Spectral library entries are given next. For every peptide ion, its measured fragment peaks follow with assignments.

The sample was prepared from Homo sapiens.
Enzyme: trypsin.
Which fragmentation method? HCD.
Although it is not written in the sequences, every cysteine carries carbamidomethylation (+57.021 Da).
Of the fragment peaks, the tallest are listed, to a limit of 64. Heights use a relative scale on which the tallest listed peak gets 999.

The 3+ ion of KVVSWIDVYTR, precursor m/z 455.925
	129.104, 63
	130.067, 104
	132.082, 25
	136.077, 82 "imm Y"
	158.094, 21 "y1-NH3"
	159.093, 105 "imm W"
	171.115, 19
	175.121, 123 "y1"
	183.151, 61
	187.089, 30
	187.110, 131 "int(VS)"
	198.129, 32
	200.177, 21 "a2"
	210.130, 18
	210.163, 21 "b2-H2O"
	215.104, 28 "int(DV)"
	220.120, 11 "y3^2"
	229.121, 35 "int(ID)"
	235.146, 19
	237.126, 19 "int(YT-CO)"
	246.127, 33 "int(SW-CO)"
	259.143, 78 "y2-NH3"
	265.120, 29 "int(YT)"
	269.656, 10 "y4^2"
	270.163, 45
	272.179, 12
	274.122, 84 "int(SW)"
	276.169, 115 "y2"
	278.171, 20
	286.685, 44
	300.682, 17 "b5^2"
	309.231, 36 "b3-H2O"
	320.716, 12
	327.242, 77 "b3"
	339.185, 19
	343.225, 12
	355.181, 45 "int(VSW-H2O)"
	370.218, 31
	373.190, 57 "int(VSW)"
	386.260, 23
	396.264, 24 "b4-H2O"
	414.274, 37 "b4"
	422.208, 62 "y3-NH3"
	439.234, 532 "y3"
	488.320, 11
	501.288, 17
	502.235, 21 "int(SWID)"
	538.304, 358 "y4"
	554.349, 19
	565.322, 25
	572.361, 100 "a5"
	582.347, 98 "b5-H2O"
	584.383, 32
	600.357, 438 "b5"
	635.321, 64 "y5-H2O"
	636.311, 36 "y5-NH3"
	653.332, 999 "y5"
	713.443, 25 "b6"
	766.414, 42 "y6"
	828.470, 148 "b7"
	986.766, 27
Match confidence: 0.99